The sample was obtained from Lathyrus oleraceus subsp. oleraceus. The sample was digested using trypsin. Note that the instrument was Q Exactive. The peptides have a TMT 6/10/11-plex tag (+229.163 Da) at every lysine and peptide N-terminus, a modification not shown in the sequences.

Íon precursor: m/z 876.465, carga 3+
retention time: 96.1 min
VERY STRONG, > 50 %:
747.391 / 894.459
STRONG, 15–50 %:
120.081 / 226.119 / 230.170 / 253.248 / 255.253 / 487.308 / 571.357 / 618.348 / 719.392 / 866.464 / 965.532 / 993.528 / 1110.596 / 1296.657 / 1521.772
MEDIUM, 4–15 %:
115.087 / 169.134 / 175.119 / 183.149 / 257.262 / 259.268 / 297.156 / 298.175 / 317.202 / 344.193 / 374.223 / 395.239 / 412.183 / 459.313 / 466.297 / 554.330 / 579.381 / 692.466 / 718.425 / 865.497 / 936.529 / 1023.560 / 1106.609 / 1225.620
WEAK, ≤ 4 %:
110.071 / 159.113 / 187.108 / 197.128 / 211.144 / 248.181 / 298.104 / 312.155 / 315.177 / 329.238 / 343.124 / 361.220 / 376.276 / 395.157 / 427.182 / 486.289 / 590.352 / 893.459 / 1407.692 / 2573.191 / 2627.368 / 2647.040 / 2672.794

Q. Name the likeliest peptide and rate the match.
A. SGLMEFVIPQADSSAFFPISVR, 99%

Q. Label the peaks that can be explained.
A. 120.081 -> immonium F, 159.113 -> internal-SV-CO, 175.119 -> y1, 183.149 -> internal-IP-CO, 187.108 -> internal-SV, 211.144 -> internal-IP, 226.119 -> internal-PQ, 230.170 -> cleaved tag, 297.156 -> internal-PQA, 298.175 -> internal-PIS, 317.202 -> b1, 344.193 -> y3-NH3, 361.220 -> y3, 374.223 -> b2, 412.183 -> internal-PQAD, 459.313 -> a3, 487.308 -> b3, 554.330 -> y5-NH3, 571.357 -> y5, 590.352 -> a4, 618.348 -> b4, 718.425 -> y6, 719.392 -> a5, 747.391 -> b5, 865.497 -> y7, 866.464 -> a6, 894.459 -> b6, 936.529 -> y8, 965.532 -> a7, 993.528 -> b7, 1023.560 -> y9, 1106.609 -> b8, 1110.596 -> y10, 1225.620 -> y11, 1296.657 -> y12, 1407.692 -> y13-NH3, 1521.772 -> y14, 2627.368 -> parent

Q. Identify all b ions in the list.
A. b1, b2, b3, b4, b5, b6, b7 and b8.